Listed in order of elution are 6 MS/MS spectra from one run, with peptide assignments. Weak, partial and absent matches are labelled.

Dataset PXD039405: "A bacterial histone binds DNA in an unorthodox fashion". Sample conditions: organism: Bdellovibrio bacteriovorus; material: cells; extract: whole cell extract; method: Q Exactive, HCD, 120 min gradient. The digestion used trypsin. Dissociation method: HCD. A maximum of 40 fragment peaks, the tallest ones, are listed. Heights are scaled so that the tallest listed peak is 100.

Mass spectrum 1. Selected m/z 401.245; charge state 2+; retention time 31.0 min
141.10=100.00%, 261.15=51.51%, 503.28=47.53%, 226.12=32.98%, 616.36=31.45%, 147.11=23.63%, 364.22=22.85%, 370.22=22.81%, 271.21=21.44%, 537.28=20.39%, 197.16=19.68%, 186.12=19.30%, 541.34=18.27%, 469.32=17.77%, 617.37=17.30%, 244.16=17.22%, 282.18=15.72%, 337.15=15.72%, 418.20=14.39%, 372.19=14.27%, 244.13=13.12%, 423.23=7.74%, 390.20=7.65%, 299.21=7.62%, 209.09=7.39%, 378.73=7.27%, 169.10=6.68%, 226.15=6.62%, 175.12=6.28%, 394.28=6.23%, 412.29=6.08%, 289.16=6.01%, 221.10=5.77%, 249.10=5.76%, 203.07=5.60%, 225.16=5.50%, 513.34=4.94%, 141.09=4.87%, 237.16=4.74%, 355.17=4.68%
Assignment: AVKIENK
How sure: tentative, 45%
Competing matches: GIKIENK [speculative, 15%]
The evidence is split between these peptides.
Identified fragments (first sequence): y1 147.11, y2-NH3 244.13, y2 261.15, a3 271.21, b3-NH3 282.18, b3 299.21, y3-H2O 372.19, y3 390.20, b4-H2O 394.28, b4 412.29, y4 503.28, b5 541.34

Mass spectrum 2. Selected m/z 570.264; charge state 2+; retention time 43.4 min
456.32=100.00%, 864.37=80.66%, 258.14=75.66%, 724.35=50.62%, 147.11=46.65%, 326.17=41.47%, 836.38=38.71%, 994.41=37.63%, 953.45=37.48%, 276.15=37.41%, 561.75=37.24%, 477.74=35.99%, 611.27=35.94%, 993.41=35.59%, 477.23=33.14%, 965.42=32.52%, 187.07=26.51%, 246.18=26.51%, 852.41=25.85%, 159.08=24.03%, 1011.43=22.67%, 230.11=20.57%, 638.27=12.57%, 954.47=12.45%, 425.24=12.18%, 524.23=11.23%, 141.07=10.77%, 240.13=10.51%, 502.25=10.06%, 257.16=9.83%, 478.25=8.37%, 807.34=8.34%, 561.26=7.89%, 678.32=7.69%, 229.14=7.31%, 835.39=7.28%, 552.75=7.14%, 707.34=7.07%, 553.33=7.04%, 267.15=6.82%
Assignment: M(ox)REYPNGEK
How sure: tentative, 40%
Identified fragments: y1 147.11, y2-H2O 258.14, y2 276.15, precursor-H2O^2 561.26, precursor-NH3^2 561.75, b6 807.34, y7 836.38, b7 864.37, a8 965.42, b8 993.41, b8 isotope 994.41

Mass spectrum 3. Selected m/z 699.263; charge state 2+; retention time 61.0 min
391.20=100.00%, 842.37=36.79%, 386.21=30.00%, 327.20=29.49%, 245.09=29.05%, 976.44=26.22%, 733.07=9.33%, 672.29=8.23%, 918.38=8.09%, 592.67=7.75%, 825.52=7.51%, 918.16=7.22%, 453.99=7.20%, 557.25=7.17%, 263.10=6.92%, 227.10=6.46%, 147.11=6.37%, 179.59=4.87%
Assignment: no confident match

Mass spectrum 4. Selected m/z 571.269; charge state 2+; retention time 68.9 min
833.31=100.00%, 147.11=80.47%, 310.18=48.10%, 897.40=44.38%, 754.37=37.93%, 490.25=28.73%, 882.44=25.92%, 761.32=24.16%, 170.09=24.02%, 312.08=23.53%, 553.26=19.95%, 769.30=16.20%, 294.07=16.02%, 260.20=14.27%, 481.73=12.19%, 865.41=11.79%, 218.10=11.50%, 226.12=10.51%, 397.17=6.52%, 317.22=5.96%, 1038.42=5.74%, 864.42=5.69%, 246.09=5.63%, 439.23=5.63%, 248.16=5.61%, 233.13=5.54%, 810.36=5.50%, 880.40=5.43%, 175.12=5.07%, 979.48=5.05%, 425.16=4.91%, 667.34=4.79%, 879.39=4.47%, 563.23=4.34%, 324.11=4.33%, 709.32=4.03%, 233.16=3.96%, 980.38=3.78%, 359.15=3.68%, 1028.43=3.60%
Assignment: no confident match

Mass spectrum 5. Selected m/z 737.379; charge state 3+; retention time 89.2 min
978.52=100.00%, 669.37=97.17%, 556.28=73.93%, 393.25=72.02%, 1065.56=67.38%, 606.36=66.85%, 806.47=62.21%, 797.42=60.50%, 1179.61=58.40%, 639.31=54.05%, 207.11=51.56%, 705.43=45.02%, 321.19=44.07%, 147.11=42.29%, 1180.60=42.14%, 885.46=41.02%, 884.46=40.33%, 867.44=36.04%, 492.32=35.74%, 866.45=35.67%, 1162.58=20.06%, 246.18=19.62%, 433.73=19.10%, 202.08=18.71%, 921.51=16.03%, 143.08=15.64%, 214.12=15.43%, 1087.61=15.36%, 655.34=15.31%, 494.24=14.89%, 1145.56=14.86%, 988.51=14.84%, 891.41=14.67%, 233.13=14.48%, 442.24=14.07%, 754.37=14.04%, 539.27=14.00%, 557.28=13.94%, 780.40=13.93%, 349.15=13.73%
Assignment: unidentified

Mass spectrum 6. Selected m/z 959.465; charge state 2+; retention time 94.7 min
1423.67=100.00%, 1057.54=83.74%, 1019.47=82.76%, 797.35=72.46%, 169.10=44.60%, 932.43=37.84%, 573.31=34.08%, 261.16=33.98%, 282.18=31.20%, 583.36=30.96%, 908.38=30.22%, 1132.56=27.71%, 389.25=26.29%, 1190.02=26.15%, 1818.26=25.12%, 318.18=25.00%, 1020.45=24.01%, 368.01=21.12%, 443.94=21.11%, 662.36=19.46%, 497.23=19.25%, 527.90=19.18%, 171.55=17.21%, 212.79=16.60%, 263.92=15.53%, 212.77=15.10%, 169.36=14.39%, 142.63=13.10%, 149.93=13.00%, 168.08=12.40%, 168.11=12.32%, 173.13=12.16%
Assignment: no reliable match